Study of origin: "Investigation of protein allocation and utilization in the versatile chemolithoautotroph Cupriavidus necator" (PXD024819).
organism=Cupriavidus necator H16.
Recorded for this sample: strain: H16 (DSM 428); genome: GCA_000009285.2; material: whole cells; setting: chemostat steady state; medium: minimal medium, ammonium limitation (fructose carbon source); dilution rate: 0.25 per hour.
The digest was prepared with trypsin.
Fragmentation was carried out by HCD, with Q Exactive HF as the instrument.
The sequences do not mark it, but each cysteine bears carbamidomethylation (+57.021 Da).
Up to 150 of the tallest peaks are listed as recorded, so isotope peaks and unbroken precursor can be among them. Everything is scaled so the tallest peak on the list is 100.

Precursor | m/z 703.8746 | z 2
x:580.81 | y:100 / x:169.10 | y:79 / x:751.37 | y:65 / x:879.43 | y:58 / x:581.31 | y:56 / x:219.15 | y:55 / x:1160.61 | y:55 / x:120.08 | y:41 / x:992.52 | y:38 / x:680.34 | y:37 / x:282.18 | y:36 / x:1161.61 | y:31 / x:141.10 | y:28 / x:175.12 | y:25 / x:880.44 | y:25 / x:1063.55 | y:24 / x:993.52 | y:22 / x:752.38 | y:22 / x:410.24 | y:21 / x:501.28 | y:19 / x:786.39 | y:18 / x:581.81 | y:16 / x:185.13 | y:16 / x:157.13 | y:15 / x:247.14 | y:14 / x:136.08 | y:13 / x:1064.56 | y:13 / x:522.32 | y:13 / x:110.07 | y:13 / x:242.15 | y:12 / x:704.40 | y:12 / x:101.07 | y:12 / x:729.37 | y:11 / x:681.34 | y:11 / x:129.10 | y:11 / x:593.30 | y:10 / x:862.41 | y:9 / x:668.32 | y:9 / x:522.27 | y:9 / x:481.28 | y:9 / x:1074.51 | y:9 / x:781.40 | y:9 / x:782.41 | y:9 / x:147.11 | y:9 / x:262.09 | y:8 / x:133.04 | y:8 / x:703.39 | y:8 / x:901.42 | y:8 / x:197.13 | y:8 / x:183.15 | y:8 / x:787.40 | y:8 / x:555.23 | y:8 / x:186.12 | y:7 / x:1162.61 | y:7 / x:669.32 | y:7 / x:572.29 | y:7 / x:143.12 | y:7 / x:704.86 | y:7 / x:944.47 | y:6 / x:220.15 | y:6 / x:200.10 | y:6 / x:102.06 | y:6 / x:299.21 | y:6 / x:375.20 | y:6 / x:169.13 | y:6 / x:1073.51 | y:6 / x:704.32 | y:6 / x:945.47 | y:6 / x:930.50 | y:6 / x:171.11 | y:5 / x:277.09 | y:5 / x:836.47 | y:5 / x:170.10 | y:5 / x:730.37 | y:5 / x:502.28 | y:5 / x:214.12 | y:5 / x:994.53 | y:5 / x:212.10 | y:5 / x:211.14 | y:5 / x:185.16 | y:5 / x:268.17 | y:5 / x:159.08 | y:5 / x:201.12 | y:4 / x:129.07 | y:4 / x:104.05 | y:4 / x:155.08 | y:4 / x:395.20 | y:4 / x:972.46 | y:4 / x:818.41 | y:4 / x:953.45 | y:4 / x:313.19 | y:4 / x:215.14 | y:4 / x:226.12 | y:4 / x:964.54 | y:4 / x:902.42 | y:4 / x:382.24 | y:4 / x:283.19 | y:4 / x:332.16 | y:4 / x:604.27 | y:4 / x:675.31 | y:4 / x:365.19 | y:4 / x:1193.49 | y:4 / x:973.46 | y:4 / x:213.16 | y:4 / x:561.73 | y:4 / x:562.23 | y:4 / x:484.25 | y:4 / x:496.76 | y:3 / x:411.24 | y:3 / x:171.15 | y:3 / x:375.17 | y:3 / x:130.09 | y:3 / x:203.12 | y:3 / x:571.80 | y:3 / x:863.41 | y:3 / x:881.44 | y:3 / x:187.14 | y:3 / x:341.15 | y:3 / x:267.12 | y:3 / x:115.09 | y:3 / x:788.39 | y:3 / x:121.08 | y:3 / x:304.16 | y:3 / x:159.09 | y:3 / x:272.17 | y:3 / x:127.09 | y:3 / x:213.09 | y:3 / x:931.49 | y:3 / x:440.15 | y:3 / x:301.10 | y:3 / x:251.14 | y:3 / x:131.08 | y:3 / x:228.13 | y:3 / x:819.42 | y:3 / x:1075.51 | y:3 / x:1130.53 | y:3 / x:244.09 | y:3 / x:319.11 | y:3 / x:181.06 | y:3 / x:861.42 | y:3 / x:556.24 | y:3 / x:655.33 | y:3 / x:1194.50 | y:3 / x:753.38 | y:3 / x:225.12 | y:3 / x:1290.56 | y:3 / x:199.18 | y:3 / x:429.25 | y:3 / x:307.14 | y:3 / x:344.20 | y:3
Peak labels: 101.07 imm. Q | 102.06 imm. E | 120.08 imm. F | 121.08 imm. F 13C | 131.08 int AS-CO | 141.10 int PA-CO | 157.13 int AL-CO | 159.08 int AS | 169.10 int PA | 169.13 int VP-CO | 170.10 int PA 13C | 175.12 y(1)+ | 185.13 int AL | 197.13 int VP | 200.10 int QA | 219.15 a(2)+ | 220.15 a(2)+ 13C | 242.15 int LQ | 247.14 b(2)+ | 268.17 int VPA | 282.18 int PAL | 283.19 int PAL 13C | 304.16 y(2)+ | 313.19 int ALQ | 344.20 b(3)+ | 375.20 y(3)+ | 410.24 int PALQ | 411.24 int PALQ 13C | 481.28 int PALQA | 496.76 y(9)++ | 522.27 y(4)+ | 571.80 y(11)-H2O++ | 572.29 y(11)-NH3++ | 580.81 y(11)++ | 581.31 y(11)++ 13C | 581.81 y(11)++ 13C2 | 593.30 y(5)+ | 680.34 y(6)+ | 681.34 y(6)+ 13C | 751.37 y(7)+ | 752.38 y(7)+ 13C | 753.38 y(7)+ 13C2 | 861.42 y(8)-H2O+ | 862.41 y(8)-NH3+ | 863.41 y(8)-NH3+ 13C | 879.43 y(8)+ | 880.44 y(8)+ 13C | 881.44 y(8)+ 13C2 | 992.52 y(9)+ | 993.52 y(9)+ 13C | 994.53 y(9)+ 13C2 | 1063.55 y(10)+ | 1064.56 y(10)+ 13C | 1160.61 y(11)+ | 1161.61 y(11)+ 13C | 1162.61 y(11)+ 13C2
Likeliest peptide: FVPALQASAFAER (confidence 0.99)
Elemental formula: C65H99N17O18; Error: -0.5 ppm; Cleavages seen: 11 of 12; Source protein: Glucokinase (glk, Q0JY28); Residues: 281-293; Residues the ladder does not order: F1-V2